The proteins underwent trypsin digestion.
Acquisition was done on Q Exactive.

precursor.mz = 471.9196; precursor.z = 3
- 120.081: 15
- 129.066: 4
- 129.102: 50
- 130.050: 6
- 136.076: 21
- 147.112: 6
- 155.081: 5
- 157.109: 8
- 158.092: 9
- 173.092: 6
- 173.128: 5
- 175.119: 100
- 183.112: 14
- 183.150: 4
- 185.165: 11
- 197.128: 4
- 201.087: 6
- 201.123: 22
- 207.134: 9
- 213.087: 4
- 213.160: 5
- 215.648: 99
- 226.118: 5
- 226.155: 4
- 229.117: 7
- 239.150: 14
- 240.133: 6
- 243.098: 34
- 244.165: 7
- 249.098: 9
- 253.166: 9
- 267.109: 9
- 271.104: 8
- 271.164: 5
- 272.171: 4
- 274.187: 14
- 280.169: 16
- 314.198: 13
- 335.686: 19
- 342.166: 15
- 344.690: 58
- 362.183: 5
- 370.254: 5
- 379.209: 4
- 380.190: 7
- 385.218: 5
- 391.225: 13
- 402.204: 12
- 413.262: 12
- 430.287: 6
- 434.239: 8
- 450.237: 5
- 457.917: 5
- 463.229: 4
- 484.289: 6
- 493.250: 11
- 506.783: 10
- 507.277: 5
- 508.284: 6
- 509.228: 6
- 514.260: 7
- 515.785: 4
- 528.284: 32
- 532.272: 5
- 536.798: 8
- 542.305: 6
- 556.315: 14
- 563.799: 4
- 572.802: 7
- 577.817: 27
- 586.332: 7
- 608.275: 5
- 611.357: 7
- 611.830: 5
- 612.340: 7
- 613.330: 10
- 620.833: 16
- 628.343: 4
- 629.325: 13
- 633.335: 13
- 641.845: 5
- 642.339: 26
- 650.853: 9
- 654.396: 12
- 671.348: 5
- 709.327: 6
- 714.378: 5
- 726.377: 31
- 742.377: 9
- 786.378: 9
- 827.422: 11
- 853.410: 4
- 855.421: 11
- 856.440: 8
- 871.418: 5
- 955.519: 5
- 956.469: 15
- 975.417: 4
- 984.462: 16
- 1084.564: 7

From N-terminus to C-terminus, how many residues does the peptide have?
11 amino acid residues.

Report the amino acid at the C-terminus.
R, that is, arginine.

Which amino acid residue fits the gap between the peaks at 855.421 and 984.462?
For a gap of 129.041, the match is glutamate (E), with residue mass 129.043.

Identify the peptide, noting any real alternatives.
[Acetyl]-AEVIRDEEVRR, 0.99

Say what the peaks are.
[(157.109, "y1-H2O"), (158.092, "y1-NH3"), (175.119, "y1"), (185.165, "VI-CO internal"), (201.123, "EV-CO internal"), (207.134, "y3-NH3²⁺"), (213.160, "VI internal"), (215.648, "y3²⁺"), (229.117, "EV internal"), (243.098, "b2"), (271.164, "y4-H2O²⁺"), (280.169, "y4²⁺"), (335.686, "y5-H2O²⁺"), (342.166, "b3"), (344.690, "y5²⁺"), (385.218, "IRD internal"), (391.225, "y9³⁺"), (402.204, "y6²⁺"), (413.262, "y3-NH3"), (430.287, "y3"), (434.239, "y10³⁺"), (484.289, "VIRD internal"), (514.260, "IRDE internal"), (528.284, "y8-NH3²⁺"), (536.798, "y8²⁺"), (542.305, "y4-NH3"), (577.817, "y9-NH3²⁺"), (586.332, "y9²⁺"), (611.357, "b5"), (641.845, "y10-H2O²⁺"), (642.339, "y10-NH3²⁺"), (650.853, "y10²⁺"), (671.348, "y5-NH3"), (726.377, "b6"), (786.378, "y6-NH3"), (827.422, "a7"), (855.421, "b7"), (956.469, "a8"), (984.462, "b8")]